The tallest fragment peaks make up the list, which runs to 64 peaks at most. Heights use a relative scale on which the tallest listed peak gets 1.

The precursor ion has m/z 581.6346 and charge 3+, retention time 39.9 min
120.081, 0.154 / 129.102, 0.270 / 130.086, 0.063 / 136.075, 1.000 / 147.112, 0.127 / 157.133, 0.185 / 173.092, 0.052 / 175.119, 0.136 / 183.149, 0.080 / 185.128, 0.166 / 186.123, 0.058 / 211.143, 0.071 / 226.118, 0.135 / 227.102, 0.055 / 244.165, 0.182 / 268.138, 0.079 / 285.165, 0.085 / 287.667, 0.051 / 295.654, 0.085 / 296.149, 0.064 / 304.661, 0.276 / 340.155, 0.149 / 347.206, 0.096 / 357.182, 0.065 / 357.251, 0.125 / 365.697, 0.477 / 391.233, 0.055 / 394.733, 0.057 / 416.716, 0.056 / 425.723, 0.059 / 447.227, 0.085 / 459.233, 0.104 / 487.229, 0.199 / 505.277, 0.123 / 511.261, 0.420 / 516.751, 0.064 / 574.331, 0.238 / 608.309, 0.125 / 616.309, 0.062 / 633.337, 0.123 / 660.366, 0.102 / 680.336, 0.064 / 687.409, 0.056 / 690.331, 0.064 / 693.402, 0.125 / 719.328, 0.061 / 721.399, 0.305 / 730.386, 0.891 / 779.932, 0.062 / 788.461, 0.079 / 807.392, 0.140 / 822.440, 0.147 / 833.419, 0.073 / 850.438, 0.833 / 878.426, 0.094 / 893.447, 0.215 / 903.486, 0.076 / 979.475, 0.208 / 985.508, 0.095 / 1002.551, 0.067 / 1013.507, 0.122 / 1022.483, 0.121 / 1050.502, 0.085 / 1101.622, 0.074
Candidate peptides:
  QRPEPLEYPQNFPK: 99%
Explained intensity: 73%; Backbone bonds with an ion: 11 of 13
Marked peaks:
120.081, 0.154 <imm(F)> / 129.102, 0.270 <y1-H2O> / 130.086, 0.063 <y1-NH3> / 136.075, 1.000 <imm(Y)> / 147.112, 0.127 <y1> / 157.133, 0.185 <unassigned> / 173.092, 0.052 <unassigned> / 175.119, 0.136 <unassigned> / 183.149, 0.080 <internal PL-CO> / 185.128, 0.166 <unassigned> / 186.123, 0.058 <unassigned> / 211.143, 0.071 <internal PL> / 226.118, 0.135 <internal PQ> / 227.102, 0.055 <internal PE> / 244.165, 0.182 <y2> / 268.138, 0.079 <b2-NH3> / 285.165, 0.085 <b2> / 287.667, 0.051 <unassigned> / 295.654, 0.085 <b5-H2O²⁺> / 296.149, 0.064 <b5-NH3²⁺> / 304.661, 0.276 <b5²⁺> / 340.155, 0.149 <unassigned> / 347.206, 0.096 <unassigned> / 357.182, 0.065 <y6-NH3²⁺> / 357.251, 0.125 <unassigned> / 365.697, 0.477 <y6²⁺> / 391.233, 0.055 <y3> / 394.733, 0.057 <unassigned> / 416.716, 0.056 <b7-H2O²⁺> / 425.723, 0.059 <b7²⁺> / 447.227, 0.085 <y7²⁺> / 459.233, 0.104 <unassigned> / 487.229, 0.199 <internal PQNF> / 505.277, 0.123 <y4> / 511.261, 0.420 <b4> / 516.751, 0.064 <unassigned> / 574.331, 0.238 <unassigned> / 608.309, 0.125 <b5> / 616.309, 0.062 <y5-NH3> / 633.337, 0.123 <y5> / 660.366, 0.102 <unassigned> / 680.336, 0.064 <unassigned> / 687.409, 0.056 <unassigned> / 690.331, 0.064 <unassigned> / 693.402, 0.125 <a6> / 719.328, 0.061 <unassigned> / 721.399, 0.305 <b6> / 730.386, 0.891 <y6> / 779.932, 0.062 <unassigned> / 788.461, 0.079 <unassigned> / 807.392, 0.140 <unassigned> / 822.440, 0.147 <a7> / 833.419, 0.073 <b7-NH3> / 850.438, 0.833 <b7> / 878.426, 0.094 <unassigned> / 893.447, 0.215 <y7> / 903.486, 0.076 <unassigned> / 979.475, 0.208 <unassigned> / 985.508, 0.095 <a8> / 1002.551, 0.067 <unassigned> / 1013.507, 0.122 <b8> / 1022.483, 0.121 <y8> / 1050.502, 0.085 <unassigned> / 1101.622, 0.074 <unassigned>

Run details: The sample analysed here came from Maribacter sp. MAR_2009_72. Sample details: strain: MAR_2009_72 (DSM 29384); material: cells; medium: HaHa_100V with 0.3 g/L casamino acids; treatment: galactose; dose: 2 g/L; time: harvest at OD600 0.25. Proteins were subjected to digestion with trypsin. Mass spectrometer: Q Exactive HF. Fragmentation method: HCD.